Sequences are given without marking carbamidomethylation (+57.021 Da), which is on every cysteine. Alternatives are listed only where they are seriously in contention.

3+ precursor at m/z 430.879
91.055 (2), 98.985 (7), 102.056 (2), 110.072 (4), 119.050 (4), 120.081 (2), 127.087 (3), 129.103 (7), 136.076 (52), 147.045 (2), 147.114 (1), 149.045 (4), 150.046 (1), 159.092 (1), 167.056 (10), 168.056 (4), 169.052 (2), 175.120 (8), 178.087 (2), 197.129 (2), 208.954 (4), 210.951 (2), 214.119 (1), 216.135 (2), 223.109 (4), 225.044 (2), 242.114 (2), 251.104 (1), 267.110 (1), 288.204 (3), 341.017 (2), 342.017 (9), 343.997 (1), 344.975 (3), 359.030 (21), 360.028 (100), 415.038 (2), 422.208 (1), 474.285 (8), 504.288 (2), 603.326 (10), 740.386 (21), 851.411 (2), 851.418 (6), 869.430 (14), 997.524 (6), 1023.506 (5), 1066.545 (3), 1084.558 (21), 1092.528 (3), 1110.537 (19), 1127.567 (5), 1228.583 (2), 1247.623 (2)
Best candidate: YSK[Carbamyl]EHEWLR 85%
Elemental formula: C58H83N17O17
Calculated mass: 1289.6153 Da
Intensity explained: 40%
Bond coverage: 8 of 8
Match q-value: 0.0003
From protein: Glycine cleavage system H protein (gcvH, A0AB37VIB3)
Precursor neutral mass: 1289.615 Da
Residues whose order the peaks leave open: none
Peak labels: 136.076 is imm. Y; 740.386 is y5; 1110.537 is y8-NH3; 869.430 is y6; 603.326 is y4; 474.285 is y3; 175.120 is y1; 851.418 is y6-H2O; 1023.506 is y7-NH3; 1127.567 is y8; 110.072 is imm. H; 223.109 is a2; 288.204 is y2; 102.056 is imm. E; 422.208 is b3; 251.104 is b2; 159.092 is imm. W

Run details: This one is from Enterobacter cloacae. Recorded for this sample: strain: ATCC 23355; material: cell lysate; extract: streptavidin enrichment of click-labelled proteins. The protease used was trypsin. Mass spectrometer used: Q Exactive Plus. Multiply charged fragments may be listed at their singly charged m/z, since the data were charge-deconvoluted.